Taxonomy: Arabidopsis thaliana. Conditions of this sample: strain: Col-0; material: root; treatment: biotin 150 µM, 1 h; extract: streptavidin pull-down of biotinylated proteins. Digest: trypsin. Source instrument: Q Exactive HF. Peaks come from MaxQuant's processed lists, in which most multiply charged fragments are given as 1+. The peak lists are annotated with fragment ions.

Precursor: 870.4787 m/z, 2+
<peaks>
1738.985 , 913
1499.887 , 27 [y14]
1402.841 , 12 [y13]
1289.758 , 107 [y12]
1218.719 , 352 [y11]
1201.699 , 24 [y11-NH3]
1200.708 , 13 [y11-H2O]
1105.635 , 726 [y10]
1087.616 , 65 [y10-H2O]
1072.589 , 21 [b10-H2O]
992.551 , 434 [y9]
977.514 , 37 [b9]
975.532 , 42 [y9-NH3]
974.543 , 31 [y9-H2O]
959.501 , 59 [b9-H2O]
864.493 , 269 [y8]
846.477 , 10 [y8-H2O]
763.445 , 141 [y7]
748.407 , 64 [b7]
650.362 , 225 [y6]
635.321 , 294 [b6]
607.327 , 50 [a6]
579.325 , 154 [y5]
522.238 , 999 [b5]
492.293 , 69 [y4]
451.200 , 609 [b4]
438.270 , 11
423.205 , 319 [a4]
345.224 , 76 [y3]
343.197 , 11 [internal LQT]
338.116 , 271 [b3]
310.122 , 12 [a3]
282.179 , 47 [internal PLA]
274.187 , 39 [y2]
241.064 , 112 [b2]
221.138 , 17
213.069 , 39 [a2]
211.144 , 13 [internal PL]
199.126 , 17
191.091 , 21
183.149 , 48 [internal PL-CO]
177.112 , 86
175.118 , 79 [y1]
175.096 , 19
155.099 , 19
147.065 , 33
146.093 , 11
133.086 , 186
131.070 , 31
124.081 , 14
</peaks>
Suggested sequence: C[+39.9949]PPLAILQTIASFAVR (confidence 0.75)